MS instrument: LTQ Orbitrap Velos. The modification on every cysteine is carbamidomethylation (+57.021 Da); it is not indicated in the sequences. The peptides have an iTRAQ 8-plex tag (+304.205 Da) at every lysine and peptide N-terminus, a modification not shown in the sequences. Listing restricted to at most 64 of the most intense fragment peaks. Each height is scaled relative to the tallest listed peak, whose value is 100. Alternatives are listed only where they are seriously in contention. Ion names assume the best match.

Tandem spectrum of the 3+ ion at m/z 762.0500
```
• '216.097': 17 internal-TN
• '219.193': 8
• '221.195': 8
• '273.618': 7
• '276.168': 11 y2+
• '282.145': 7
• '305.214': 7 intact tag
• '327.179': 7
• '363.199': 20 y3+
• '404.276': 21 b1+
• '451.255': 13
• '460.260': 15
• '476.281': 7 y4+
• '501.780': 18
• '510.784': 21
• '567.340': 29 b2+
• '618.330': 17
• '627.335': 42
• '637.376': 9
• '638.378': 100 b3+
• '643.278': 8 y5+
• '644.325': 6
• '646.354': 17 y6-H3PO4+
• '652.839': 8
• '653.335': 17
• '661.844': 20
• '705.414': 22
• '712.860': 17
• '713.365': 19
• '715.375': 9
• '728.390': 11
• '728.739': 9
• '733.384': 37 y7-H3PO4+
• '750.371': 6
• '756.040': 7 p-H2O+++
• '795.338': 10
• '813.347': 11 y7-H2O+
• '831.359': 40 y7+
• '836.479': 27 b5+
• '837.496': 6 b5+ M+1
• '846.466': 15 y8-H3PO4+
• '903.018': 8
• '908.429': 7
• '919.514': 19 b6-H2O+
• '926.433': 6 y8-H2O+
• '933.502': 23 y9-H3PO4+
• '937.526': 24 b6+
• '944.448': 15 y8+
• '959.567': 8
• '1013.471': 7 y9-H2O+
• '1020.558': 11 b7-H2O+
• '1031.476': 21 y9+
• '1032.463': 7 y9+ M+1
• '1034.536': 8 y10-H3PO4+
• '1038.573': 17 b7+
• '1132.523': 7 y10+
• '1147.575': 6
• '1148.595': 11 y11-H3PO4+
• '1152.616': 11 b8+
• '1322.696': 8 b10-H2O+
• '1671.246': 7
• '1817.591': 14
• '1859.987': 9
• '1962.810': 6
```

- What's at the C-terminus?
  Arginine, i.e. R.

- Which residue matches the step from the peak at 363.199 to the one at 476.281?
  A difference of 113.082 is observed; it matches leucine or isoleucine (L/I), residue mass 113.084.

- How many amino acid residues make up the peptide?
  The peptide has 18 residues.

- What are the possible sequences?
  1) VYAPTTTNTSLSTS[Phospho]LSTR, 95%

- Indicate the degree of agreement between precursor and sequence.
  That is an error of -0.9 ppm, since the calculated m/z is 762.0507.

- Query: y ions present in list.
  y2, y3, y4, y5, y7, y8, y9 and y10.